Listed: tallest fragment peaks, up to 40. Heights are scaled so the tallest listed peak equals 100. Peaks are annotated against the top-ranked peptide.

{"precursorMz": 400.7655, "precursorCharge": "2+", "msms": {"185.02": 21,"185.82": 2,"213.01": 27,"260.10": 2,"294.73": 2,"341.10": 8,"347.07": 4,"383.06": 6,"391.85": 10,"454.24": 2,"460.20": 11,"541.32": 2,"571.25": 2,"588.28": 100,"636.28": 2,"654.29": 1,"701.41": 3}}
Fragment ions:
y2 +LK: 260.10
y4 +EA: 460.20
y5 +K: 588.28
y5^2: 294.73
b2 +LV: 213.01
b3 +K: 341.10
b5 +EA: 541.32
b6 +L: 654.29
y5-17: 571.25
b6-18: 636.28
a2: 185.02
p-18^2: 391.85
Candidate: LVKEALK
Estimated probability: 30%
Other candidates: VLQSIIK (prob. 20%); VLQSLLK (prob. 20%)
Measured neutral mass: 799.516 Da

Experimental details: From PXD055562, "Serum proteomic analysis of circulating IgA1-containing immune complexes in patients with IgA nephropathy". Species of origin: Homo sapiens. The protease used was trypsin. Mass spectrometer used: LTQ Orbitrap Velos. Fragment m/z values are accurate only to about 0.5.